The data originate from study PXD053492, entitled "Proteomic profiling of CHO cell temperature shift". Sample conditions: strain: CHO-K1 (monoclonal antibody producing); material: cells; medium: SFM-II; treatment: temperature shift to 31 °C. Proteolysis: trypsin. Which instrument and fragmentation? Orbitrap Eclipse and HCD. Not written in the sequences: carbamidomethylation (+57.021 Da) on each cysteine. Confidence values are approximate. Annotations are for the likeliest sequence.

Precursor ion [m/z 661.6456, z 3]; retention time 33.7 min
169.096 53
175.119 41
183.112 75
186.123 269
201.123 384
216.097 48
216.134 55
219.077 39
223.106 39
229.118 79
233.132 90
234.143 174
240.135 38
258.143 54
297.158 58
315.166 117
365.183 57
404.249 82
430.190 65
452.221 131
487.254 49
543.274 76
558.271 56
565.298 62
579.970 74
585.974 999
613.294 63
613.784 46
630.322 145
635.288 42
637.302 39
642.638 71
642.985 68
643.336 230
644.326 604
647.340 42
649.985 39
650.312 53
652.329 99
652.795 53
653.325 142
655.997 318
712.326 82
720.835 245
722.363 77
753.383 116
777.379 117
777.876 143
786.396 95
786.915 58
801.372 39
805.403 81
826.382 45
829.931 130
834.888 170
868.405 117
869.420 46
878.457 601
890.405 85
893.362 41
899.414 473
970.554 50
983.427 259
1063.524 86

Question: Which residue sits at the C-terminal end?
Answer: K (lysine).

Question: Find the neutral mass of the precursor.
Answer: From (m/z − 1.00728) × 3 we get 1981.915 Da.

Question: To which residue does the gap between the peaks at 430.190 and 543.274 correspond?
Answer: The peaks are 113.084 apart, matching leucine or isoleucine (L/I) with residue mass 113.084.

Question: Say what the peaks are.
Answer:
169.096 → b2-NH3
186.123 → b2
216.134 → y2-H2O
234.143 → y2
297.158 → b3-H2O
315.166 → b3
365.183 → y3
430.190 → b4
452.221 → y4
543.274 → b5
558.271 → b10++
565.298 → y5
613.294 → y11++
642.638 → y17+++
652.329 → y6
712.326 → y13-NH3++
720.835 → y13++
753.383 → y7
777.379 → y14++
777.876 → y14++ iso1
801.372 → b15-NH3++
826.382 → y15-NH3++
834.888 → y15++
868.405 → y8
890.405 → y16-H2O++
899.414 → y16++
983.427 → y9

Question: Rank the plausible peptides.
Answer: GKEDISQNKDDTSLSMSK - confident